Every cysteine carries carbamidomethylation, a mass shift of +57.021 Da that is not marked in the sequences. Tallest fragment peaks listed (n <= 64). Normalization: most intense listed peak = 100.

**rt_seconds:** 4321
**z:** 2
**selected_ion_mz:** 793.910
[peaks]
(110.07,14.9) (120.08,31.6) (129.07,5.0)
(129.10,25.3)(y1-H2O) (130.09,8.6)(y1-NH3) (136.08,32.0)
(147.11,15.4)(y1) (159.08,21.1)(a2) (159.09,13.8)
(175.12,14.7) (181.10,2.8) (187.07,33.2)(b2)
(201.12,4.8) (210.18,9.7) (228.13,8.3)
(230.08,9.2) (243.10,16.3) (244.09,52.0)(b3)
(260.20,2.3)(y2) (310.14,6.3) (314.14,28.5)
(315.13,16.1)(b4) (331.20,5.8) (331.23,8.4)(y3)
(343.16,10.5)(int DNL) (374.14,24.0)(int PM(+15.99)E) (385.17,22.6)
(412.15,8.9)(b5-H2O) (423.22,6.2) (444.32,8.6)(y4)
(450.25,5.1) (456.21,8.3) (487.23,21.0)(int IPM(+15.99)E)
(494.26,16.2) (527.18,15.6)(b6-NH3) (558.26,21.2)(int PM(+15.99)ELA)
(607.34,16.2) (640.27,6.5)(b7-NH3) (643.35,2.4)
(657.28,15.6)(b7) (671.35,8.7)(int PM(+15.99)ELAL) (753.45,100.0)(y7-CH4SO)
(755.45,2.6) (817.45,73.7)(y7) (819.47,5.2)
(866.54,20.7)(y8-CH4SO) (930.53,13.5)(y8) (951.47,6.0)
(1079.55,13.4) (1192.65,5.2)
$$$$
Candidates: {"DAGADNLIPM(+15.99)ELALK": 0.99}
Molecular formula: C68H115N17O24S
Calculated mass: 1585.8022 Da
Matched intensity: 63%
Bonds covered: 9 of 14
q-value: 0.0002

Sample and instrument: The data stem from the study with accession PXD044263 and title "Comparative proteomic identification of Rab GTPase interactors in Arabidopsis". Biological source: Arabidopsis thaliana. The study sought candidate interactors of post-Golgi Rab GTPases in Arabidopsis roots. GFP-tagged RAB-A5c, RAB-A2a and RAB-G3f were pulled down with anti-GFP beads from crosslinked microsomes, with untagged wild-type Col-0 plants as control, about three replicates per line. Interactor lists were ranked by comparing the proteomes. Sample conditions: strain: Col-0; material: roots; treatment: naphthyl acetic acid; dose: 5 µM; time: 3 days after treatment (17 days growth); medium: 0.3x Murashige and Skoog, 1% sucrose, liquid; extract: anti-GFP co-immunoprecipitation of crosslinked microsomes. Digestion was done with trypsin. MS/MS acquired on Q Exactive.